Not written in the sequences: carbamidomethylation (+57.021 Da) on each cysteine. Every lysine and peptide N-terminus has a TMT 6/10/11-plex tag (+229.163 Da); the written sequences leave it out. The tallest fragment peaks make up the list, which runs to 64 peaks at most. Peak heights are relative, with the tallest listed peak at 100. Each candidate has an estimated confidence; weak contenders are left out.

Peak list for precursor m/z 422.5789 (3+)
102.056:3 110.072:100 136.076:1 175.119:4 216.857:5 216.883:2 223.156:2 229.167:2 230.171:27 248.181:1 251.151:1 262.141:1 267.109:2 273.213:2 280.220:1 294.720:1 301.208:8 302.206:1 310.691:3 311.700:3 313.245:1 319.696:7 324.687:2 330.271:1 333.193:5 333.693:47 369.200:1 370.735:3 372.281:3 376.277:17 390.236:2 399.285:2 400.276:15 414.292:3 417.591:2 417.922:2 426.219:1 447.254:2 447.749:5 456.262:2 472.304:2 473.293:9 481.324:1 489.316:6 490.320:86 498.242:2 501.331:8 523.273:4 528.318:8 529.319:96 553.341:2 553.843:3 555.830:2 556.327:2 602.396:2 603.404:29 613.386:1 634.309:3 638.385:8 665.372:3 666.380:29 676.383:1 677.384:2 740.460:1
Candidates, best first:
1. AIPASVEHGR (tentative)
Observed mass: 1264.715 Da
Peak labels: 102.056 imm E; 110.072 imm H; 175.119 y1; 230.171 whole tag; 273.213 a1; 301.208 b1; 369.200 y3; 414.292 b2; 498.242 y4

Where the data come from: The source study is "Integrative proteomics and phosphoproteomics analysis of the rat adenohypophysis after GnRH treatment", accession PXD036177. The sample was obtained from Rattus norvegicus. The sample: material: adenohypophysis; multiplexed conditions: negative control and GnRH (gonadorelin) treated. Cleaved with trypsin. Instrument: Q Exactive HF, HCD.